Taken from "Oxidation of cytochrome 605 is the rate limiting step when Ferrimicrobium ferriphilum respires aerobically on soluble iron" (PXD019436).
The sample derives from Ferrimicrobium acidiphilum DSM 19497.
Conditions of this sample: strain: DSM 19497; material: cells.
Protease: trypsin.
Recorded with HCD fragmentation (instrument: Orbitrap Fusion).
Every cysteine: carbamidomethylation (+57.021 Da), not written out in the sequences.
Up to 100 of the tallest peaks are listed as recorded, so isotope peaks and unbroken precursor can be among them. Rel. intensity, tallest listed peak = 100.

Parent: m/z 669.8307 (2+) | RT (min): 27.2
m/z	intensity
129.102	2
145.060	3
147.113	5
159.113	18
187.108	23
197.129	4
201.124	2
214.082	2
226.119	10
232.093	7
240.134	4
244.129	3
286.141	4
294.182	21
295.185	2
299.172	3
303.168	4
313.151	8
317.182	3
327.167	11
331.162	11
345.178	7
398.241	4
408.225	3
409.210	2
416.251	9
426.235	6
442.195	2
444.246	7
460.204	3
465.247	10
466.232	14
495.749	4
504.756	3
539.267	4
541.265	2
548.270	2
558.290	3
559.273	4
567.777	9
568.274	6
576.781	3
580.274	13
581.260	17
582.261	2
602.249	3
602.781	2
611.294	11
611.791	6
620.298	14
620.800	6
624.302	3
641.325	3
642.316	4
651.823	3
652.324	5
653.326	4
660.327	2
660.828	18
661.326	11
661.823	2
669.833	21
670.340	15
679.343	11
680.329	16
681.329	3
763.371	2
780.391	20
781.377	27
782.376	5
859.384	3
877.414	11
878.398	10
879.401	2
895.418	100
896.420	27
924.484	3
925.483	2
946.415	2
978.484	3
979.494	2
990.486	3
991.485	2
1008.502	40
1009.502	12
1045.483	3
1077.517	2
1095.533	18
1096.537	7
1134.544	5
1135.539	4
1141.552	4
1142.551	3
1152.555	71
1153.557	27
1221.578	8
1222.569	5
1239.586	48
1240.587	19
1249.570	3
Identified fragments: 147.113 [y1+ +K], 294.182 [y2+ +F], 409.210 [y3+ +N[Deamidated]], 466.232 [y4+ +G], 581.260 [y5+ +D], 680.329 [y6+ +V], 781.377 [y7+ +T], 895.418 [y8+ +N], 1008.502 [y9+ +L], 504.756 [y9++], 1095.533 [y10+ +S], 548.270 [y10++], 1152.555 [y11+ +G], 576.781 [y11++], 1239.586 [y12+ +S], 620.298 [y12++], 187.108 [b2+ +VS], 244.129 [b3+ +G], 331.162 [b4+ +S], 444.246 [b5+ +L], 558.290 [b6+ +N], 1045.483 [b11+], 129.102 [y1-H2O+], 763.371 [y7-H2O+], 877.414 [y8-H2O+], 878.398 [y8-NH3+], 990.486 [y9-H2O+], 495.749 [y9-H2O++], 1077.517 [y10-H2O+], 539.267 [y10-H2O++], 1134.544 [y11-H2O+], 567.777 [y11-H2O++], 1221.578 [y12-H2O+], 611.294 [y12-H2O++], 226.119 [b3-H2O+], 313.151 [b4-H2O+], 426.235 [b5-H2O+], 541.265 [b6-NH3+], 641.325 [b7-H2O+], 642.316 [b7-NH3+], 159.113 [a2+], 303.168 [a4+], 416.251 [a5+], 660.828 [precursor-H2O++], 669.833 [precursor++], 145.060 [internal-SG], 201.124 [internal-SL], 214.082 [internal-SGS-H2O], 232.093 [internal-SGS], 345.178 [internal-SGSL], 295.185 [y2+ isotope], 568.274 [y11-H2O++ isotope], 582.261 [y5+ isotope], 611.791 [y12-H2O++ isotope], 620.800 [y12++ isotope], 661.326 [precursor-H2O++ isotope], 661.823 [precursor-H2O++ 2nd isotope], 670.340 [precursor++ isotope], 681.329 [y6+ isotope], 782.376 [y7+ isotope], 879.401 [y8-NH3+ isotope], 896.420 [y8+ isotope], 991.485 [y9-H2O+ isotope], 1009.502 [y9+ isotope], 1096.537 [y10+ isotope], 1135.539 [y11-H2O+ isotope], 1153.557 [y11+ isotope], 1240.587 [y12+ isotope]
Call: VSGSLNTVDGN[Deamidated]FK [0.98]
Elemental formula: C57H91N15O22; Theoretical neutral mass: 1337.6463 Da; Error: +0.4 ppm; Share of listed intensity explained: 84%; Cleavages seen: 12 of 12; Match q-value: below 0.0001; Protein match: Leucine-specific-binding protein (livK, A0A0D8FQH3); Position in protein: 365-377; Neutral mass: 1337.647 Da; Residues whose order the peaks leave open: none